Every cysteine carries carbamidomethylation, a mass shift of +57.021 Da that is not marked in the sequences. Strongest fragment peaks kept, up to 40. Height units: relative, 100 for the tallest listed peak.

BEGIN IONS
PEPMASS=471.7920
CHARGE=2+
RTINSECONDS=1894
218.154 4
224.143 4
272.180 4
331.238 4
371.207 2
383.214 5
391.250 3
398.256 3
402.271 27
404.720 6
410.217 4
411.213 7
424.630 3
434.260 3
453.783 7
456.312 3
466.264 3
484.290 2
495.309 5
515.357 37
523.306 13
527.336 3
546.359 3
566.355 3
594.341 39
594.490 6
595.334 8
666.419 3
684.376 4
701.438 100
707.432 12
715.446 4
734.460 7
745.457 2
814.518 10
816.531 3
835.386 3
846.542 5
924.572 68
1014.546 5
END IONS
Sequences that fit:
  QLWLALAK, high, 99%
Formula: C46H75N11O10 | Precursor error: -0.4 ppm | Cleavages seen: 6 of 7 | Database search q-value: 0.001 | From protein: Adenylosuccinate lyase (AM587_10009199, W2H3J0) | Species: Phytophthora nicotianae | Residues the ladder does not order: A7-K8
Explained peaks: y2 218.154; b2-H2O 224.143; y3 331.238; internal WLA 371.207; y4 402.271; b3-H2O 410.217; internal LWLA 484.290; y5 515.357; b4-H2O 523.306; b5-H2O 594.341; b5-NH3 595.334; y6 701.438; b6-H2O 707.432; y7 814.518

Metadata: The sample was taken from Phytophthora nicotianae. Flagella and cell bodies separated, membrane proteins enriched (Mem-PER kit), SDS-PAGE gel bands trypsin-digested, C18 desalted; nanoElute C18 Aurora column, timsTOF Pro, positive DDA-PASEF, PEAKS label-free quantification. Recorded for this sample: material: zoospore flagella membrane fraction; time: zoospore stage; medium: V8 liquid medium, then 2% water agar for 7 days, zoospores released in water; extract: membrane-enriched (Mem-PER), SDS-PAGE gel band in-gel tryptic digest. Peptides were produced with trypsin as the protease. What were the spectra measured on? timsTOF Pro.